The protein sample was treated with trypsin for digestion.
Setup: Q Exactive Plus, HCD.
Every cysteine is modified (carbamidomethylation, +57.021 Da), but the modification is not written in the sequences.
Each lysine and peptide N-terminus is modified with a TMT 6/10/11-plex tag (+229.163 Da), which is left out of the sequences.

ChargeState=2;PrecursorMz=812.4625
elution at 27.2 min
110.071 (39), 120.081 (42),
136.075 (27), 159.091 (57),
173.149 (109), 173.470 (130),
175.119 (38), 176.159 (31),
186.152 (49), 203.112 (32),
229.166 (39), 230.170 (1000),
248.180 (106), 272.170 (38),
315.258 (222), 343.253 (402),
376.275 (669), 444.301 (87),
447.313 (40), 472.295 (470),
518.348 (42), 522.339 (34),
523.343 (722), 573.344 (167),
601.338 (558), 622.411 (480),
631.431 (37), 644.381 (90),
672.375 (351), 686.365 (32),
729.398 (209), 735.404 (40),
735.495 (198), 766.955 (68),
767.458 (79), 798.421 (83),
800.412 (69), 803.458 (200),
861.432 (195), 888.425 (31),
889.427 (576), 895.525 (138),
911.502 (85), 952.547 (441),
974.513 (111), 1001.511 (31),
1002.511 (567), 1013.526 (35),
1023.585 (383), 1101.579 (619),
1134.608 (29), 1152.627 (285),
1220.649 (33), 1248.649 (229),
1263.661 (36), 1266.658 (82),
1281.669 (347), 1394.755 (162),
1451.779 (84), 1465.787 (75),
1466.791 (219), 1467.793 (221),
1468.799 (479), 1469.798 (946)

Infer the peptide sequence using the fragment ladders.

Charge 2+ and m/z 812.4625 put the neutral mass of the precursor at 1622.910 Da.

y series (read from the C-terminus; start 19.018, water plus a proton):
y1 376.275: +357.257 = K(+229.16)
y2 523.343: +147.068 = F
y3 622.411: +99.068 = V
y4 735.495: +113.084 = L/I
y5 895.525: +160.030 = C(+57.02)
y6 952.547: +57.022 = G
y7 1023.585: +71.038 = A
y8 1152.627: +129.042 = E
y9 1281.669: +129.042 = E
Remainder from the last y ion to MH+: 342.25 = L/I with the terminal +229.16

b ions read from the N-terminal end; the starting point is a proton (1.007):
b1 343.253: +342.246 = L/I with the terminal +229.16
b2 472.295: +129.042 = E
b3 601.338: +129.043 = E
b4 672.375: +71.037 = A
b5 729.398: +57.023 = G
b6 889.427: +160.029 = C(+57.02)
b7 1002.511: +113.084 = L/I
b8 1101.579: +99.068 = V
b9 1248.649: +147.070 = F
Mass difference, last b ion to MH+ minus H2O: 357.26 = K(+229.16)

The spectrum matches LEEAGCIVFK, whose calculated mass is 1622.911 Da. Telling L from I takes more than these masses.

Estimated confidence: 99%
Fragment annotation: 376.275 y1; 523.343 y2; 622.411 y3; 735.495 y4; 895.525 y5; 952.547 y6; 1023.585 y7; 1152.627 y8; 1281.669 y9; 343.253 b1; 472.295 b2; 601.338 b3; 672.375 b4; 729.398 b5; 889.427 b6; 1002.511 b7; 1101.579 b8; 1248.649 b9; 1134.608 y8-H2O; 1263.661 y9-H2O; 315.258 a1; 444.301 a2; 573.344 a3; 644.381 a4; 861.432 a6; 974.513 a7; 1220.649 a9; 803.458 p-H2O(2+); 120.081 immonium F; 230.170 intact tag